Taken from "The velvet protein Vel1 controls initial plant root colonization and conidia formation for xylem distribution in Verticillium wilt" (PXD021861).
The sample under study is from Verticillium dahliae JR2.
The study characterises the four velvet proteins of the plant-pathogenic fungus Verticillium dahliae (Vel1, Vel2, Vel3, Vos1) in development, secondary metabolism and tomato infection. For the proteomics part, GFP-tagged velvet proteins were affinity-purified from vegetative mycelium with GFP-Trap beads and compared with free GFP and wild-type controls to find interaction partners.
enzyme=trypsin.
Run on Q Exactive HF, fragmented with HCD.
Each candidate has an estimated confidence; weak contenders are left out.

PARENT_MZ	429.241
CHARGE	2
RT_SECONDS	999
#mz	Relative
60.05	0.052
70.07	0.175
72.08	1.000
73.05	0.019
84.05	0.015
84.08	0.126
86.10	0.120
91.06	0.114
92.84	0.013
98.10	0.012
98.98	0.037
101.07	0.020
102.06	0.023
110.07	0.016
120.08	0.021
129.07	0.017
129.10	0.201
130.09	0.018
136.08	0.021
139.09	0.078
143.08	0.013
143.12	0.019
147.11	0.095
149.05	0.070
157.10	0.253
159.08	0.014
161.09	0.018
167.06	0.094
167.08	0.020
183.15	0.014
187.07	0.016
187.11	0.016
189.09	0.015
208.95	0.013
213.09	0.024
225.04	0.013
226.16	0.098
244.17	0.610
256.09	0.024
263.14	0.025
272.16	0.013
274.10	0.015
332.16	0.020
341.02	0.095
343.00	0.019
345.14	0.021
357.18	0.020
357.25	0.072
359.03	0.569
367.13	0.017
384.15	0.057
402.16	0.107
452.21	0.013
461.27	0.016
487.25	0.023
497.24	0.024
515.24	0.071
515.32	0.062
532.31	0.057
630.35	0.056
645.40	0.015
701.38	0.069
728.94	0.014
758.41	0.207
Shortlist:
1. VGADSALPK: 99%
Modifications: none | Bonds covered: 7 of 8 | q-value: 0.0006 | From protein: Obg-like ATPase 1 (BJF96_g7614, A0A2J8BWH0) | Location: 288-296 | Organism: Verticillium dahliae | Observed mass: 856.467 Da
Peak assignments:
ion	m/z
y1	147.11
y2	244.17
y3	357.25
y5	515.32
y6	630.35
y7	701.38
y8	758.41
b2	157.10
y1-NH3	130.09
y2-H2O	226.16
b2-H2O	139.09
a2	129.10
int(GA-CO)	101.07
int(GA)	129.07
int(SA)	159.08
int(AD)	187.07
int(ADS-H2O)	256.09
int(SAL)	272.16
int(ADS)	274.10
int(ADSA)	345.14
imm S	60.05
imm P	70.07
imm V	72.08
imm K-NH3	84.08
imm L/I	86.10